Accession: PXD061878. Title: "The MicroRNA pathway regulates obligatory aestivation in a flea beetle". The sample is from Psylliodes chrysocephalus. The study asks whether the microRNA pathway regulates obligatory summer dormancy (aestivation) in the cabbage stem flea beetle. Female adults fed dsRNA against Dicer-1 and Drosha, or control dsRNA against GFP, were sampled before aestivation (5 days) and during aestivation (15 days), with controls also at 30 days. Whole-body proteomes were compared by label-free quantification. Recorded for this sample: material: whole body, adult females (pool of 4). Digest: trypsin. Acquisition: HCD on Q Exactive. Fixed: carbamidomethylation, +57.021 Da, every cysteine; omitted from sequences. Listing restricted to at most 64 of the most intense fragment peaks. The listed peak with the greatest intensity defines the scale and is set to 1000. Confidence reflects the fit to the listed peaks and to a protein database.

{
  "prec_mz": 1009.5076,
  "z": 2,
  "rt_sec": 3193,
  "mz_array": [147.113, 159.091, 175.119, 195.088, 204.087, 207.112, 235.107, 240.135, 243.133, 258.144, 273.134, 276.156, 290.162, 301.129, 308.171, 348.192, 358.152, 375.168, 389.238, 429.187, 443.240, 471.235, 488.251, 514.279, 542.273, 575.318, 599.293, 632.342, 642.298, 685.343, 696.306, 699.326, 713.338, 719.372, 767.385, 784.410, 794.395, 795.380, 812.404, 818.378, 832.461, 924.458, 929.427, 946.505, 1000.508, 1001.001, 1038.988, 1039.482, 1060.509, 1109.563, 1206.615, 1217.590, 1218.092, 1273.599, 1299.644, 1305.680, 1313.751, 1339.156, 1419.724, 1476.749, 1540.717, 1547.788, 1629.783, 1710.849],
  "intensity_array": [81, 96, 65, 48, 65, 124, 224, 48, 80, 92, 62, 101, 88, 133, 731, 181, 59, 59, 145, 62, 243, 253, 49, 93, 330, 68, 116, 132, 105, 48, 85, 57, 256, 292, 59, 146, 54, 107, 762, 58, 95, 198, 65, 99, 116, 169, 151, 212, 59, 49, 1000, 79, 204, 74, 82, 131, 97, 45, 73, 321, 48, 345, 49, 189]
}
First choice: LGHYAGNVPYNISGWLEK, 99%
PTMs: none
Theoretical neutral mass: 2017.0058 Da
Share of listed intensity explained: 83%
Bond coverage: 16 of 17
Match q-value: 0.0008
Specificity: one end was not made by the enzyme
Explained peaks: y10 1206.615 | b8 812.404 | b3 308.171 | y14 1547.788 | b5 542.273 | y13 1476.749 | y6 719.372 | b7 713.338 | b4 471.235 | a4 443.240 | int. YA 235.107 | y16++ 924.458 | y15 1710.849 | p-NH3++ 1001.001 | a8 784.410 | y3 389.238 | int. HY 301.129 | y5 632.342 | y11 1305.680 | int. YA-CO 207.112 | b6 599.293 | p-H2O++ 1000.508 | b8-NH3 795.380 | y2 276.156 | y8 946.505 | immonium W 159.091 | y7 832.461 | a5 514.279 | y2-H2O 258.144 | b3-H2O 290.162 | b7-NH3 696.306 | b12 1299.644 | y1 147.113 | int. LE 243.133 | y12 1419.724 | y4 575.318 | int. GHYA 429.187 | int. HY-CO 273.134 | int. GHY 358.152 | int. PYN 375.168 | b8-H2O 794.395 | int. PYNI 488.251 | y9 1109.563 | b15 1629.783 | a7 685.343 | int. GH 195.088